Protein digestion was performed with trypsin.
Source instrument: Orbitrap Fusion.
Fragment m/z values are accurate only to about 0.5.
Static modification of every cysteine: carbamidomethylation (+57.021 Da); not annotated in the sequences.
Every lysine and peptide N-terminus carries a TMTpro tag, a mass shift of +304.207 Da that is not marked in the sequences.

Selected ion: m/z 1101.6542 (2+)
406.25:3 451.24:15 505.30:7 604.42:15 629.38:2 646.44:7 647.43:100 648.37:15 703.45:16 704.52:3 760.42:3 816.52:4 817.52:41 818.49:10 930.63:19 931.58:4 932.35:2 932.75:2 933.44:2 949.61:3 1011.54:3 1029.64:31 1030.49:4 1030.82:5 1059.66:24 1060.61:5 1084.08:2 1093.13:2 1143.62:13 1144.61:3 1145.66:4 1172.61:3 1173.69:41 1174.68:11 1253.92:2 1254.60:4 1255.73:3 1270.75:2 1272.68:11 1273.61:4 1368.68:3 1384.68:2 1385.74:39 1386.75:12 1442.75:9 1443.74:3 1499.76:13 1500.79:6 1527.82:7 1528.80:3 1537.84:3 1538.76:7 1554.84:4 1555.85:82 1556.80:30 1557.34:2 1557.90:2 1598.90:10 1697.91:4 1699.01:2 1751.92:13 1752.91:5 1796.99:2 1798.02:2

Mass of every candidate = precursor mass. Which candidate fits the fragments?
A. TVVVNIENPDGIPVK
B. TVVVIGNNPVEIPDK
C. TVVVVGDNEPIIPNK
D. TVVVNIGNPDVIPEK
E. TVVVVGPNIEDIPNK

Answer: A

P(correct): 99%
Matched peaks:
451.24	y1
647.43	y3
760.42	y4
1029.64	y7
1143.62	y8
1272.68	y9
1385.74	y10
1499.76	y11
1598.90	y12
1697.91	y13
1796.99	y14
406.25	b1
505.30	b2
604.42	b3
703.45	b4
930.63	b6
1059.66	b7
1173.69	b8
1270.75	b9
1442.75	b11
1555.85	b12
1751.92	b14
629.38	y3-H2O
1011.54	y7-H2O
1254.60	y9-H2O
1537.84	b12-H2O
1538.76	b12-NH3
1145.66	a8
1527.82	a12
817.52	y5 or b5
648.37	y3+i
704.52	b4+i
931.58	b6+i
1030.49	y7+i
1060.61	b7+i
1144.61	y8+i
1174.68	b8+i
1273.61	y9+i
1386.75	y10+i
1443.74	b11+i
1500.79	y11+i
1556.80	b12+i
1699.01	y13+i
1752.91	b14+i
1798.02	y14+i